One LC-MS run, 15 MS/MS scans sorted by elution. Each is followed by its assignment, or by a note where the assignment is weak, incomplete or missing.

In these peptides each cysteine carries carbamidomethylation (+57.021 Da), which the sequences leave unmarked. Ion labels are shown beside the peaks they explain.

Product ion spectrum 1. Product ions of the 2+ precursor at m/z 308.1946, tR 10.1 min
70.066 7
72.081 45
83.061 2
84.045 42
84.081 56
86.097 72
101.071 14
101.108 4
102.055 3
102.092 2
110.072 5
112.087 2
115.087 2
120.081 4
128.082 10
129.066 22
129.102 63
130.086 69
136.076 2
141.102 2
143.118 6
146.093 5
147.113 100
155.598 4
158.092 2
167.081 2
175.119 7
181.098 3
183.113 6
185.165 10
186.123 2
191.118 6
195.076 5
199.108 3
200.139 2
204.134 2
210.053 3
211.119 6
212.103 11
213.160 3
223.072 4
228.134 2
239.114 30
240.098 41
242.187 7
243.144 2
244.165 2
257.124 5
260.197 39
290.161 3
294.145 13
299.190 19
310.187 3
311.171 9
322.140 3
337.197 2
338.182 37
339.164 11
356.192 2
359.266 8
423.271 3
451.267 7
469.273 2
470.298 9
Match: not identified

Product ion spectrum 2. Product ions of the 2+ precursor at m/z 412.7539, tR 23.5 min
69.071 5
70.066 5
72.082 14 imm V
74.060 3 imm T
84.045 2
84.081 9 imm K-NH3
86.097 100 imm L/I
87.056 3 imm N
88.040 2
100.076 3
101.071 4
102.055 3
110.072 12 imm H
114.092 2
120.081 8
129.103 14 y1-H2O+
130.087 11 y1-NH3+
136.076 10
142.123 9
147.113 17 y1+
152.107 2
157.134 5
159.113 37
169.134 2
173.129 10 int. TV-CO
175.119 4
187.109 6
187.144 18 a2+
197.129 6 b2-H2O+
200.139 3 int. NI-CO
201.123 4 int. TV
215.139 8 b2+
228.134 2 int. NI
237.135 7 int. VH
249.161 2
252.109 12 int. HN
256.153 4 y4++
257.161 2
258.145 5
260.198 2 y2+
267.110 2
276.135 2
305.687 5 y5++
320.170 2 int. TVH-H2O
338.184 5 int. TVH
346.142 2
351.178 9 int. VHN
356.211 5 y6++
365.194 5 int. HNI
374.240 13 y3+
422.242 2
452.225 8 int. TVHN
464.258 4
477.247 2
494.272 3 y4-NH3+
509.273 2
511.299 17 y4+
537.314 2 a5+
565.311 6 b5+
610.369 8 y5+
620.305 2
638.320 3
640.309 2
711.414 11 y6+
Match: ITVHNIK - 95%
Elemental formula: C37H65N11O10; Theoretical neutral mass: 823.4916 Da; Residues the ladder does not order: none

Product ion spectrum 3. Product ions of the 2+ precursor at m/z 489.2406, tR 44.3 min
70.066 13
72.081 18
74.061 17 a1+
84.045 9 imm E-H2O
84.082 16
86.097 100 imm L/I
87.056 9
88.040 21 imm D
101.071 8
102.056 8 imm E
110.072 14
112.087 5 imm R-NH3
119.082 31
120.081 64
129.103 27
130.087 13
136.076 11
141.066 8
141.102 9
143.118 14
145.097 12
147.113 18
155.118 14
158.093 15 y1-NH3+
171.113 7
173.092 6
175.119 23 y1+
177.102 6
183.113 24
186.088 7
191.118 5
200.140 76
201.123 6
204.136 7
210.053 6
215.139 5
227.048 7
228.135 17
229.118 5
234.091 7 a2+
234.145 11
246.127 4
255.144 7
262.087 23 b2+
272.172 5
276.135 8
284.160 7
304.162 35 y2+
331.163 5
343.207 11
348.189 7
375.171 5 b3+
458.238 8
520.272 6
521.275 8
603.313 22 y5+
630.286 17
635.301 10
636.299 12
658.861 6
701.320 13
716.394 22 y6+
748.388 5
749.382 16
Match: TCILADER - 35%
Probably co-isolated: NLLDTANSK/2 at m/z 488.26, with y1+ 147.113, b2+ 228.135, y2+ 234.145, y3+ 348.189, y5+ 520.272, y6+ 635.301, y7+ 748.388

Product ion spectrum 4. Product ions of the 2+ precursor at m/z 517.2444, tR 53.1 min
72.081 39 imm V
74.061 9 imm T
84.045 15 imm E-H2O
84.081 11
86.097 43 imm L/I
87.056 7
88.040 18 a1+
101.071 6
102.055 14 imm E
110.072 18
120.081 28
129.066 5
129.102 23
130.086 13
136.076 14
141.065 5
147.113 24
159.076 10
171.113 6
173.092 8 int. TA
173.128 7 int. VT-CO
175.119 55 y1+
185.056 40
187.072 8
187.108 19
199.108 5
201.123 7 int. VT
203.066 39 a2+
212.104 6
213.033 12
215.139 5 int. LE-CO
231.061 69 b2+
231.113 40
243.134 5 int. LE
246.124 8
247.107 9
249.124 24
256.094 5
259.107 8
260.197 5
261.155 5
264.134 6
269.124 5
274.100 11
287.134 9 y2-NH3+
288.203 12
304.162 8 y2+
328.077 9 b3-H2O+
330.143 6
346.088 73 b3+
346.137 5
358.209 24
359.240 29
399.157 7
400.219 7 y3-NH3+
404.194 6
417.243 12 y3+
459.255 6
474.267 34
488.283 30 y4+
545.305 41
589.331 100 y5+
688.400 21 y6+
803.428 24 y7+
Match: DDDVTALER - 98%
Elemental formula: C41H68N12O19; Theoretical neutral mass: 1032.4724 Da; Taxon: Caenorhabditis elegans; Residues the ladder does not order: none

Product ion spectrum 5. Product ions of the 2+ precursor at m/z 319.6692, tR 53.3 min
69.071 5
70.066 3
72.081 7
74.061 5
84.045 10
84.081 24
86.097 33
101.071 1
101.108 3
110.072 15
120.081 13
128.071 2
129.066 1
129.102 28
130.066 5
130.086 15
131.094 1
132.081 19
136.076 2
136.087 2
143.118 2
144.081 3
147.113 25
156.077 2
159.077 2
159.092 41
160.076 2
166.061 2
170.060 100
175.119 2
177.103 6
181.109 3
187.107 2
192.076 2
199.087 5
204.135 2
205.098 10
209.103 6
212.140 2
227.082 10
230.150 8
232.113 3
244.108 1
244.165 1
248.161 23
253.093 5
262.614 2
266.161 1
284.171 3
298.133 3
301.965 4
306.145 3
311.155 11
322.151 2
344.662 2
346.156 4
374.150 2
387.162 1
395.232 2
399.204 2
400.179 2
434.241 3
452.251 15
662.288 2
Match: no reliable match

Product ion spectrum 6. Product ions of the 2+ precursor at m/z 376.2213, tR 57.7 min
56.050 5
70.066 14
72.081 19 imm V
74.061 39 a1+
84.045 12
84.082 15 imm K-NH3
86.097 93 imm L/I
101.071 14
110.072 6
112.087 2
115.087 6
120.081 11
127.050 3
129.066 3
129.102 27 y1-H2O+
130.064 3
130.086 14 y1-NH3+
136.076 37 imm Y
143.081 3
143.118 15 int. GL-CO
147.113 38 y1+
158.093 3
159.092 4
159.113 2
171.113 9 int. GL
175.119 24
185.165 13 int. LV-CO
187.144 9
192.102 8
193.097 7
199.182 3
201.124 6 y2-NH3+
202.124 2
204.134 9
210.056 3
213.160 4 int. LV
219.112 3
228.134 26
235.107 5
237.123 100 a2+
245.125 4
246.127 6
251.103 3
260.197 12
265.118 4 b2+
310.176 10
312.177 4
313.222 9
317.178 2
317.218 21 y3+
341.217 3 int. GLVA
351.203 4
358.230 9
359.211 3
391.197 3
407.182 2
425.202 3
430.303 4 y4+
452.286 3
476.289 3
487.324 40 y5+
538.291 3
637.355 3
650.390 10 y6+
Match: TYGLVAK - 85%
Elemental formula: C35H58N8O10; Theoretical neutral mass: 750.4276 Da; Taxon: Homo sapiens; Residues the ladder does not order: V5-A6

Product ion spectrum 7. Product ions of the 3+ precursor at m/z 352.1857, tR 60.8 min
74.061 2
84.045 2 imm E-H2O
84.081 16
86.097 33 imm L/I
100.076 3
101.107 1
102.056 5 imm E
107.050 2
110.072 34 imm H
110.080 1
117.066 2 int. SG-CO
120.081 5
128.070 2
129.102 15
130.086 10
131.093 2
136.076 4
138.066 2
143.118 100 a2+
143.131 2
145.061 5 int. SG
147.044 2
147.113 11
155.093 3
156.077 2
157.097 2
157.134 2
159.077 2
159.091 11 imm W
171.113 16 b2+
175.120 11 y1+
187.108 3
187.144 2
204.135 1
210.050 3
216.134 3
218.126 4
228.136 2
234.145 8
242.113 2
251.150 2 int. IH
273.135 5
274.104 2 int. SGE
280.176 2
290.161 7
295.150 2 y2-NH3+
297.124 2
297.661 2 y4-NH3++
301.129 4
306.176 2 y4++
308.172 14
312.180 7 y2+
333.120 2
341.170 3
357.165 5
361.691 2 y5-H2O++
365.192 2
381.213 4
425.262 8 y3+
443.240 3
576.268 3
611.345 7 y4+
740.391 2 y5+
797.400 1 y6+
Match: GLSGEWIHR - 90%
Elemental formula: C47H71N15O13; Theoretical neutral mass: 1053.5356 Da; Taxon: Caenorhabditis elegans; Residues the ladder does not order: G1-L2

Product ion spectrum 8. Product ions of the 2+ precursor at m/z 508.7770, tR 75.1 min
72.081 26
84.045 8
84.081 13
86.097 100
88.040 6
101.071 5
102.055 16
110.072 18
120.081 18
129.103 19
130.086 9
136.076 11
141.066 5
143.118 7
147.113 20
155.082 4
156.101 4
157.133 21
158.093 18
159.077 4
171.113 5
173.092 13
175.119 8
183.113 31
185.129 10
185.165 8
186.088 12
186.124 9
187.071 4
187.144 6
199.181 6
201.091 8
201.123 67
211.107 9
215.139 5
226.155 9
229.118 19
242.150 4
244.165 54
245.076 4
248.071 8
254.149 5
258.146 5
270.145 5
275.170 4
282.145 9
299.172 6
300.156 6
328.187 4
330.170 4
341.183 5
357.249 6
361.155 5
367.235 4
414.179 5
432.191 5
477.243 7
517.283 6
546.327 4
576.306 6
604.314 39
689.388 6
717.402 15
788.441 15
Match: no peptide assigned

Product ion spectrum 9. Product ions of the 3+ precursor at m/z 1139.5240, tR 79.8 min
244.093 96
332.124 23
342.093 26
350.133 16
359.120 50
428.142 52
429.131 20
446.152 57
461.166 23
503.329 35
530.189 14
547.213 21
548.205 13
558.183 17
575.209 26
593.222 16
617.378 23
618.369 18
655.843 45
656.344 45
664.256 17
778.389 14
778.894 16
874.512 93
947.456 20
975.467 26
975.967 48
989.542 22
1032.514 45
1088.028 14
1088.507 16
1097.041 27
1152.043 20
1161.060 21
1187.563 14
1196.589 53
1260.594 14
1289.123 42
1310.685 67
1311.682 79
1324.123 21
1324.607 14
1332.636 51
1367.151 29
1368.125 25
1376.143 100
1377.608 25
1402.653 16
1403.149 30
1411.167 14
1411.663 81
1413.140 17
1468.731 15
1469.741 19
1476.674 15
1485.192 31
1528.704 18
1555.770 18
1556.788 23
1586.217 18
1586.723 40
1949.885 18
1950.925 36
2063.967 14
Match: none found
Several fragments fit a peptide of similar m/z: NEDSFASSGQAQELGSSYSGTPSHDGTVNSLRK/3 at m/z 1138.52, with b2+ 244.093, b3+ 359.120, b4+ 446.152, y4+ 503.329, b5+ 593.222, b6+ 664.256, y8+ 874.512, y9+ 989.542, y12+ 1310.685

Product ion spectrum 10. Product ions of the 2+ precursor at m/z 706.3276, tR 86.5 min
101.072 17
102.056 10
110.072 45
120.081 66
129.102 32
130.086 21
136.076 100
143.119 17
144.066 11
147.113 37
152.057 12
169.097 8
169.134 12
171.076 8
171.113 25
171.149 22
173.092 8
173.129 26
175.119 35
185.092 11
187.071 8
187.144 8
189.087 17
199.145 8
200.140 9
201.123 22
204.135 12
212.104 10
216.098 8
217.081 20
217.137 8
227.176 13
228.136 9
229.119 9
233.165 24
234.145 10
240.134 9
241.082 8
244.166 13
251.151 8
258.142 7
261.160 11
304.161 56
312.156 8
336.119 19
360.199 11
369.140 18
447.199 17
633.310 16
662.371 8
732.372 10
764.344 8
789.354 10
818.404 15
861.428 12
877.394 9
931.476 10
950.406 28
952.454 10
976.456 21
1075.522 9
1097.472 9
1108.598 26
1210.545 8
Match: no reliable match

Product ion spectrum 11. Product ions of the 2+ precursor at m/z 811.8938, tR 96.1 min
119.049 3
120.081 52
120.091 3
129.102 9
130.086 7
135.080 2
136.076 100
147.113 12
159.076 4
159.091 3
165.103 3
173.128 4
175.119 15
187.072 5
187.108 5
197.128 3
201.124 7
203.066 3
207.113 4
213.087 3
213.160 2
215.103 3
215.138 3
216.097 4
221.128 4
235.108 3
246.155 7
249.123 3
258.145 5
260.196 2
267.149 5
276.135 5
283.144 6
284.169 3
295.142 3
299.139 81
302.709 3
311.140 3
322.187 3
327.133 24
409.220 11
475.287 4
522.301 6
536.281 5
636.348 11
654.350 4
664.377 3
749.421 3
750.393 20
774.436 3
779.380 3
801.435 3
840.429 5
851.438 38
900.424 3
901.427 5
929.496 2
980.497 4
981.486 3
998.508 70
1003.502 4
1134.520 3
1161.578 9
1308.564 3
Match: no peptide assigned

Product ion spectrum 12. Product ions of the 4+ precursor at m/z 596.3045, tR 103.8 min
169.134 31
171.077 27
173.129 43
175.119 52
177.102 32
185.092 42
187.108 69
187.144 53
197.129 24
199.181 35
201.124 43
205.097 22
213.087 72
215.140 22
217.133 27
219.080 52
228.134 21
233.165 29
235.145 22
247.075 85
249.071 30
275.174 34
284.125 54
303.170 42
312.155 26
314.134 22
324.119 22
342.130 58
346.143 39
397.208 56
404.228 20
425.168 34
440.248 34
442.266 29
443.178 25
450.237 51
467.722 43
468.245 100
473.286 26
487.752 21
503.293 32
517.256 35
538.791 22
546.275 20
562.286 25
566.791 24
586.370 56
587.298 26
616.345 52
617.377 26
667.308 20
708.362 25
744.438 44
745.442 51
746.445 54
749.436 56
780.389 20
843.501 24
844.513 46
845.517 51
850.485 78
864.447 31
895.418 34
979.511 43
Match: not identified

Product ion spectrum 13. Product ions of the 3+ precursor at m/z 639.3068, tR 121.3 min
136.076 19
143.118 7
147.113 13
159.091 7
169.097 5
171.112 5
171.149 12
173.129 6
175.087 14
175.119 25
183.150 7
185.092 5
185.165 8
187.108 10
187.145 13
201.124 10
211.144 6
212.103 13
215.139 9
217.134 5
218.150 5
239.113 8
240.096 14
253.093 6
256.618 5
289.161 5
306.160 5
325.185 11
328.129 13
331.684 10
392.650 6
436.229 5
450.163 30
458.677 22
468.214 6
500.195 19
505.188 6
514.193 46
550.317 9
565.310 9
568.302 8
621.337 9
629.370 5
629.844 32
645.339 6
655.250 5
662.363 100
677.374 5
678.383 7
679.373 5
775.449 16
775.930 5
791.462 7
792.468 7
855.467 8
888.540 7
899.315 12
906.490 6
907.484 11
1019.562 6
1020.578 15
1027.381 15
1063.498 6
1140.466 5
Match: none found

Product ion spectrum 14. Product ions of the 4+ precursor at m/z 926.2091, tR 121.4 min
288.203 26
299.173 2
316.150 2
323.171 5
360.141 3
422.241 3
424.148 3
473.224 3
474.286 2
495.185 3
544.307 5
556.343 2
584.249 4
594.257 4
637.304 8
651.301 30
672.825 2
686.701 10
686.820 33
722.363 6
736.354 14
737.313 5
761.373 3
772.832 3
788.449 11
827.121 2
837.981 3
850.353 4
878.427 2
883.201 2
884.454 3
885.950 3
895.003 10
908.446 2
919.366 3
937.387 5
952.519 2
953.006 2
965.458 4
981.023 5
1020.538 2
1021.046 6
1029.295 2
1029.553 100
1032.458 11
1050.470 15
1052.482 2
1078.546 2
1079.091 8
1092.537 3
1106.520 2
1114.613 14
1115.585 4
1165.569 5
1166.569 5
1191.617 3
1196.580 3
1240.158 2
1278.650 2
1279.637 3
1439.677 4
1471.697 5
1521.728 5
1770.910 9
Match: unidentified

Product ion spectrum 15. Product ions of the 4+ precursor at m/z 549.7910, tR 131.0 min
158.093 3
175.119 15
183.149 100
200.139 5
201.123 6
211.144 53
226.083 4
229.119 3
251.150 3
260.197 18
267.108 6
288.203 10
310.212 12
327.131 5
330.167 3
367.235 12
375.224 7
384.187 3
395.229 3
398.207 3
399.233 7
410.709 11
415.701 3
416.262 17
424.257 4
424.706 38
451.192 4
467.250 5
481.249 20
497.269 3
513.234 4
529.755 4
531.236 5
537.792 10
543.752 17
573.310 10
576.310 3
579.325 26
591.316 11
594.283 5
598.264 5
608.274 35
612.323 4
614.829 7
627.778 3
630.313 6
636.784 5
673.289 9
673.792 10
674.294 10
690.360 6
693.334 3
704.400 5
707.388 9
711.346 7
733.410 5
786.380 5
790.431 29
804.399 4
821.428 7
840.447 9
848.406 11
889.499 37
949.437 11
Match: unidentified

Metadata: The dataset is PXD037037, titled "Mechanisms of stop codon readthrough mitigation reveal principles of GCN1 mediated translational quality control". Species listed for the study: Caenorhabditis elegans and Homo sapiens. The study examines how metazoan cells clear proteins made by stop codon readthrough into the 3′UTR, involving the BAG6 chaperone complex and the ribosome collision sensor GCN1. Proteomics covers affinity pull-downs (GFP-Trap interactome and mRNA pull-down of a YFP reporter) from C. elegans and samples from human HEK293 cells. Worm lysates were used for GFP-Trap or UV-crosslinked biotinylated-probe mRNA pull-down. Bound proteins were digested on-bead with the iST kit (trypsin) and measured label-free on a Q Exactive HF. The protease here was trypsin. Fragment spectra were generated by HCD and measured on Q Exactive HF.